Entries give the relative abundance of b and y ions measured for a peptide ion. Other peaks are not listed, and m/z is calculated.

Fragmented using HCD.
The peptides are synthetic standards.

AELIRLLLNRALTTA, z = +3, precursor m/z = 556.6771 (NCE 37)
191.103 31 y2
201.087 42 b2
292.182 4 b5^2+
314.171 9 b3
583.356 13 b5
596.880 27 b10^2+
621.388 5 y11^2+
632.398 17 b11^2+
677.930 25 y12^2+
688.940 24 b12^2+
696.440 11 b6
734.472 100 y13^2+
739.464 23 b13^2+
746.416 15 y7
789.988 18 b14^2+
798.993 22 y14^2+
809.524 8 b7
859.500 14 y8
922.608 4 b8
972.584 3 y9
1085.668 4 y10

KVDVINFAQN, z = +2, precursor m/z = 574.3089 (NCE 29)
133.061 100 y1
228.171 5 b2
261.119 59 y2
332.156 17 y3
335.200 9 b6^2+
343.198 15 b3
408.734 16 b7^2+
442.266 29 b4
444.253 8 b8^2+
479.225 10 y4
508.282 4 b9^2+
555.350 43 b5
593.268 8 y5
669.393 70 b6
706.352 4 y6
816.461 83 b7
887.499 79 b8
1015.557 44 b9

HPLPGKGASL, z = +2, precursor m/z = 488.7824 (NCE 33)
110.071 60 immonium H
132.102 4 y1
219.134 13 y2
235.119 34 b2
315.184 8 y7^2+
315.690 3 b6^2+
344.200 1 b7^2+
348.203 8 b3
371.727 1 y8^2+
379.719 3 b8^2+
420.253 5 y9^2+
423.235 9 b9^2+
475.287 5 y5
502.277 2 b5
532.309 5 y6
629.362 100 y7
630.372 26 b6
687.394 1 b7
742.446 16 y8
758.431 3 b8
839.499 22 y9
845.463 2 b9

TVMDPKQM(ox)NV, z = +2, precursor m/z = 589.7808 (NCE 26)
201.123 87 b2
232.129 9 y2
332.164 7 b3
366.689 11 y6^2+
379.165 2 y3
447.191 13 b4
489.723 19 y8^2+
507.223 4 y4
531.241 6 b9^2+
635.318 3 y5
732.371 100 y6
800.397 2 b7
847.398 26 y7
947.432 10 b8
978.438 91 y8
1061.475 3 b9

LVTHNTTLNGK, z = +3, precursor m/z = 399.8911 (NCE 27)
147.113 7 y1
204.134 23 y2
213.160 14 b2
318.177 26 y3
431.261 19 y4
442.733 84 y8^2+
493.257 100 y9^2+
532.309 16 y5
542.791 51 y10^2+
565.309 1 b5
633.357 17 y6
666.357 1 b6
747.400 63 y7
767.405 3 b7
884.458 8 y8
985.506 2 y9

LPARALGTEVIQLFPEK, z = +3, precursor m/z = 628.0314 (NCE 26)
147.113 11 y1
211.144 5 b2
276.155 3 y2
282.181 1 b3
311.705 3 b6^2+
340.216 1 b7^2+
373.208 93 y3
381.213 10 y6^2+
390.740 5 b8^2+
437.755 25 y7^2+
455.261 69 b9^2+
487.289 5 y8^2+
504.795 84 b10^2+
509.319 6 b5
520.277 89 y4
561.338 19 b11^2+
625.367 60 b12^2+
633.361 65 y5
679.425 8 b7
681.909 21 b13^2+
755.443 4 b14^2+
761.419 100 y6
780.473 12 b8
836.475 14 y15^2+
868.491 1 b16^2+
874.503 77 y7
885.001 36 y16^2+
909.515 73 b9
973.572 21 y8
1008.584 70 b10
1102.614 6 y9
1121.668 19 b11
1249.726 5 b12

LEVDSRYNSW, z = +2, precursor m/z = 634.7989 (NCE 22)
205.097 37 y1
243.134 100 b2
292.129 25 y2
342.202 12 b3
406.172 3 y3
457.229 6 b4
489.238 2 b8^2+
513.736 16 y8^2+
569.235 4 y4
578.257 3 y9^2+
700.362 7 b6
725.337 4 y5
812.369 16 y6
863.426 7 b7
927.396 49 y7
977.469 24 b8
1026.464 97 y8
1064.501 30 b9
1155.506 10 y9

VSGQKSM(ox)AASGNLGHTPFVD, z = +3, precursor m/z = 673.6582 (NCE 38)
134.045 83 y1
187.108 100 b2
233.113 89 y2
244.129 6 b3
367.679 19 b7^2+
372.188 44 b4
403.197 22 b8^2+
438.716 8 b9^2+
477.234 56 y4
500.283 16 b5
567.764 6 b12^2+
572.275 4 y11^2+
578.282 21 y5
587.315 25 b6
624.306 9 b13^2+
715.341 7 y6
721.346 37 b15^2+
734.350 20 b7
771.870 35 b16^2+
772.362 34 y7
805.387 30 b8
820.396 5 b17^2+
876.424 16 b9
885.446 11 y8
893.931 6 b18^2+
999.489 6 y9
1134.521 10 b12
1143.543 6 y11
1247.605 6 b13
1304.626 12 b14

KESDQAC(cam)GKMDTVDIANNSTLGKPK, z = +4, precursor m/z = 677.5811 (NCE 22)
147.113 5 y1
244.166 43 y2
365.727 5 y7^2+
422.748 12 y8^2+
429.282 24 y4
460.204 13 b4
479.769 28 y9^2+
502.727 8 b9^2+
515.288 21 y10^2+
522.557 9 b14^3+
542.366 23 y5
560.252 9 b15^3+
568.247 7 b10^2+
568.626 5 y16^3+
571.830 23 y11^2+
630.331 10 y18^3+
643.414 35 y6
659.960 16 b18^3+
676.284 13 b12^2+
688.970 38 b19^3+
725.819 9 b13^2+
729.402 8 y14^2+
730.446 25 y7
750.040 25 y21^3+
783.332 100 b14^2+
786.915 8 y15^2+
817.393 32 y23^3+
839.874 42 b15^2+
844.489 7 y8
852.435 17 y16^2+
854.404 8 b24^3+
860.407 73 y24^3+
875.393 34 b16^2+
932.414 21 b17^2+
958.532 18 y9
1029.569 8 y10

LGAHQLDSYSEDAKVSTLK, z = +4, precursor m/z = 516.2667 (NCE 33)
147.113 60 y1
171.113 12 b2
254.137 9 b5^2+
260.197 27 y2
274.176 3 y5^2+
338.224 13 y6^2+
361.245 12 y3
368.193 16 b7^2+
373.742 46 y7^2+
379.209 18 b4
431.256 26 y8^2+
448.277 45 y4
495.777 11 y9^2+
507.267 50 b5
536.757 3 b10^2+
539.293 100 y10^2+
547.345 75 y5
607.639 46 y16^3+
620.352 17 b6
620.825 27 y11^2+
631.318 10 y17^3+
639.318 5 b18^3+
650.325 62 y18^3+
664.341 50 y12^2+
675.440 37 y6
721.854 36 y13^2+
735.378 22 b7
746.477 38 y7
778.396 29 y14^2+
822.410 18 b8
842.425 12 y15^2+
861.504 51 y8
985.474 4 b9
990.547 29 y9
1077.579 49 y10